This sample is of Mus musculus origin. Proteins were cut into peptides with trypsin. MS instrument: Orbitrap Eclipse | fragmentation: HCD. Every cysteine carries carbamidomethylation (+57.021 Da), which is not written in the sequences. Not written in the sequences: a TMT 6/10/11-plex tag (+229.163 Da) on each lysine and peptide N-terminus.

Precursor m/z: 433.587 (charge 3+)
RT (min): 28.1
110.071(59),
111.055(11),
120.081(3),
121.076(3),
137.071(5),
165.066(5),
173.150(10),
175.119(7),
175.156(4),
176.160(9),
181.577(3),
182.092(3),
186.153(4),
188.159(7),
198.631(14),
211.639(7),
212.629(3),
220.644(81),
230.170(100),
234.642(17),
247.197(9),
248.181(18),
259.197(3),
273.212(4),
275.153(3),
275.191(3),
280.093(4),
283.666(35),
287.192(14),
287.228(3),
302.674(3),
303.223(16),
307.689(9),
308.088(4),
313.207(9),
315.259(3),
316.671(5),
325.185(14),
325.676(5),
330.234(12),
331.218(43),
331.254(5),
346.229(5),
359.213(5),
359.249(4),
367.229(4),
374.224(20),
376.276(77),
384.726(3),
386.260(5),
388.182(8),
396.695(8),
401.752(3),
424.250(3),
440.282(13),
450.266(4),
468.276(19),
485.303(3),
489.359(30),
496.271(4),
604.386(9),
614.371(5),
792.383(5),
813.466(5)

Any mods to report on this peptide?
No, none.

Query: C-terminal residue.
Lysine, symbol K.

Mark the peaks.
110.07 (immonium H) | 230.17 (cleaved tag) | 259.20 (a1) | 287.19 (b1) | 346.23 (a2) | 359.25 (y1-NH3) | 374.22 (b2) | 376.28 (y1) | 396.70 (b6-H2O++) | 489.36 (y2) | 604.39 (y3) | 792.38 (b6-H2O)

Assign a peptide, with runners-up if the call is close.
GSPHSDLK (95%)

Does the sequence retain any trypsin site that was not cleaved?
It has none.